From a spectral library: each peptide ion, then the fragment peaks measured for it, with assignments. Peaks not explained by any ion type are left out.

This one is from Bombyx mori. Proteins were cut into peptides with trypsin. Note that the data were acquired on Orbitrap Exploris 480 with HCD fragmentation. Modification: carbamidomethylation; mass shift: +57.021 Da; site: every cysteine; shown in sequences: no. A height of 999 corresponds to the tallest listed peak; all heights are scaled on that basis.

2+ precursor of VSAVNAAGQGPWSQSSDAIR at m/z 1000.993
158.093	54 [y_1-NH3]
169.098	67 [b_2-H2O]
175.119	999 [y_1]
200.103	120 [int AAG]
240.135	236 [b_3-H2O]
257.125	53 [int NAA]
258.147	92 [b_3]
285.156	91 [int AVN]
356.194	50 [int AVNA]
359.241	137 [y_3]
524.279	150 [b_6-H2O]
648.334	138 [y_6]
776.395	76 [y_7]
863.423	155 [y_8]
1146.553	266 [y_10]
1203.579	499 [y_11]
1331.639	85 [y_12]
1371.630	55 [y_13-NH3]
1388.660	525 [y_13]
1459.697	345 [y_14]
1530.736	159 [y_15]
1644.782	195 [y_16]
Estimated confidence: very high